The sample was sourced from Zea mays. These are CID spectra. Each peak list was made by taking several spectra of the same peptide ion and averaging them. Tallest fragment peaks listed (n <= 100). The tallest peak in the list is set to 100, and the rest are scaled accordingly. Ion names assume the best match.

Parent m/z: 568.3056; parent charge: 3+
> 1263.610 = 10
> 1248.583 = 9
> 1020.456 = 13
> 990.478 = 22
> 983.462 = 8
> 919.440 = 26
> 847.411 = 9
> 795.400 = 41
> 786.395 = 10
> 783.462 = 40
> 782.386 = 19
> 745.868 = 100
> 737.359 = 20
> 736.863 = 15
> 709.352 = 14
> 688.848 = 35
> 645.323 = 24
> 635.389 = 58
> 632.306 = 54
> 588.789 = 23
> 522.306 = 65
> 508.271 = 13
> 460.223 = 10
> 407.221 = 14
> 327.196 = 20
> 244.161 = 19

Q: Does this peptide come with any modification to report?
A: No, none to report.

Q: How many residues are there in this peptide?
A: Peptide length = 15 residues.

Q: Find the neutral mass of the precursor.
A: 1701.895 Da. Working: subtract the proton mass 1.00728 from the m/z, then multiply by 3.

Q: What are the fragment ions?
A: 244.161 -> y(2), 407.221 -> y(3), 508.271 -> y(4), 645.323 -> y(5), 782.386 -> y(6), 919.440 -> y(7), 460.223 -> y(7)++, 990.478 -> y(8), 588.789 -> y(10)++, 1263.610 -> y(11), 632.306 -> y(11)++, 688.848 -> y(12)++, 745.868 -> y(13)++, 795.400 -> y(14)++, 327.196 -> b(3), 736.863 -> y(13)-H2O++, 737.359 -> y(13)-NH3++, 786.395 -> y(14)-H2O++

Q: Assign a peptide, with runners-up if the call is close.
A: IVNLSSVAHHHTYPK
Estimated confidence: 0.99

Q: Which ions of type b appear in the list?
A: b3.

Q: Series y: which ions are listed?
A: y2, y3, y4, y5, y6, y7, y8, y10, y11, y12, y13 and y14.

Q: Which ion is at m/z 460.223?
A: m/z 460.223 is identified as y(7)++, representing the last 7 residues (HHHTYPK), charge 2+.